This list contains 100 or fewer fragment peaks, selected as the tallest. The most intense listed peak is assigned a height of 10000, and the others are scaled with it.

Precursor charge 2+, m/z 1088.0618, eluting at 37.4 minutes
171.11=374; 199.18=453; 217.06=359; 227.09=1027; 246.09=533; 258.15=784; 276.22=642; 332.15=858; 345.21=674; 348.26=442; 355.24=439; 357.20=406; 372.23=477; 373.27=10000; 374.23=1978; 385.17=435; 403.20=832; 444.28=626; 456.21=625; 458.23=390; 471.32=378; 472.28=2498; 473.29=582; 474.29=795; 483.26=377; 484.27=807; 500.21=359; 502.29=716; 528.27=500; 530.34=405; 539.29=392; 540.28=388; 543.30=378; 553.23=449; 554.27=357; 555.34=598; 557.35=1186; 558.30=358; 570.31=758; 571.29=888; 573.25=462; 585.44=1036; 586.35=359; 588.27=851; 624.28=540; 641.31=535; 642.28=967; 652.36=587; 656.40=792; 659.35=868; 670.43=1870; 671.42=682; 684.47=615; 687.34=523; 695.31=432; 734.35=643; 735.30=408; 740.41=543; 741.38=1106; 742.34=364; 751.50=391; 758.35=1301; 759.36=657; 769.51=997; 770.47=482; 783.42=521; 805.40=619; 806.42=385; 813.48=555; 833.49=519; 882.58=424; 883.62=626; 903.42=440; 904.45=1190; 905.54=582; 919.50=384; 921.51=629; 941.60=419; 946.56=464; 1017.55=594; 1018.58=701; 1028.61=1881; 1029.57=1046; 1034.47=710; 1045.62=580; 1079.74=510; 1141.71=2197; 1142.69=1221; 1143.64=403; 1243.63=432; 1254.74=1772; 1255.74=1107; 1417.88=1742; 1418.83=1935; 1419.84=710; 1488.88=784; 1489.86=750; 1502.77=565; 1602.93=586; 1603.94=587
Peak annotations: y2 +EK at 276.22, y3 +P at 373.27, y4 +V at 472.28, y5 +L at 585.44, y6 +V at 684.47, y7 +E at 813.48, y8 +Q at 941.60, y9 +S at 1028.61, y10 +L at 1141.71, y10++ at 571.29, y11 +I at 1254.74, y12 +Y at 1417.88, y13 +A at 1488.88, y14 +N at 1602.93, b2 +VA at 171.11, b5 +SED at 502.29, b6 +A at 573.25, b7 +N at 687.34, b8 +A at 758.35, b9 +Y at 921.51, b10 +I at 1034.47, y3-H2O at 355.24, b5-H2O at 484.27, b6-H2O at 555.34, b7-NH3 at 670.43, b8-H2O at 740.41, b8-NH3 at 741.38, b9-H2O at 903.42, b9-NH3 at 904.45, b10-NH3 at 1017.55, a5 at 474.29, a7 at 659.35, y3 M+1 at 374.23, y4 M+1 at 473.29, y5 M+1 at 586.35, b7-NH3 M+1 at 671.42, b8-NH3 M+1 at 742.34, b8 M+1 at 759.36, b9-NH3 M+1 at 905.54, y9 M+1 at 1029.57, y10 M+1 at 1142.69, y11 M+1 at 1255.74, y12 M+1 at 1418.83, y13 M+1 at 1489.86, y14 M+1 at 1603.94
Top hit: VASEDANAYILSQEVLVPEK [99%]
PTMs: none
Formula: C96H155N23O34
Explained intensity: 63%
Stretches of unproven order: V1-A2, S3-D5, E19-K20

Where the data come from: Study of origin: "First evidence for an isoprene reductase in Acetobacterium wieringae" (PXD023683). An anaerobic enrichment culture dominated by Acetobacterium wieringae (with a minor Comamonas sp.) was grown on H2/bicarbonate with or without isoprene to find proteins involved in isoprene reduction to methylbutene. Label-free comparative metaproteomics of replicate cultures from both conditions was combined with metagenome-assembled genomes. Conditions of this sample: organism: enrichment culture (Acetobacterium wieringae and Comamonas sp.); material: cells; medium: H2/bicarbonate minimal medium; treatment: no isoprene; time: 10 days. Cleaved with trypsin. MS/MS on Orbitrap Fusion Lumos, fragmentation by HCD. Fragments were measured at unit resolution, so match them within 0.5 m/z.